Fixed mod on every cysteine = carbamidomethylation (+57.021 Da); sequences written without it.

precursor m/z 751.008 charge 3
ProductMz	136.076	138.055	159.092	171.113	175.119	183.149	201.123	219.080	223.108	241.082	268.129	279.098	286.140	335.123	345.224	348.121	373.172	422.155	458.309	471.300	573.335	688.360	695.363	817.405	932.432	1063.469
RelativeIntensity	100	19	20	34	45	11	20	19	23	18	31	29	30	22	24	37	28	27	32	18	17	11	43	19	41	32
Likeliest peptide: AM[Oxidation]ELLQEEDLMDEDDIAVR
Confidence: high
Modified residues: oxidation on M2
Chemical formula: C92H151N23O38S2
Calculated mass: 2250.0032 Da
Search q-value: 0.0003
Protein: C4a anaphylatoxin (LOC100059239, A0A9L0R7H5)
Residues: 757-775
Precursor neutral mass: 2250.002 Da
Annotation:
m/z 175.119: y_1
m/z 219.080: b_2
m/z 345.224: y_3
m/z 348.121: b_3
m/z 458.309: y_4
m/z 573.335: y_5
m/z 688.360: y_6
m/z 817.405: y_7
m/z 932.432: y_8
m/z 1063.469: y_9

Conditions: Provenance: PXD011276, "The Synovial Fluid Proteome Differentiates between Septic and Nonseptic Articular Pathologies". The sample analysed here came from Equus caballus. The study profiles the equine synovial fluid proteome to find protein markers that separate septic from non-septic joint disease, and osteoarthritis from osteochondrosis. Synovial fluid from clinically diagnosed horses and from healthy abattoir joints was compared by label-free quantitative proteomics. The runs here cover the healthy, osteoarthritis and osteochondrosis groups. Recorded for this sample: material: synovial fluid; health: healthy; collection: post mortem, abattoir; extract: ProteoMiner low-abundance protein enrichment, on-bead tryptic digest. Digestion: trypsin. The peptides were measured on Q Exactive.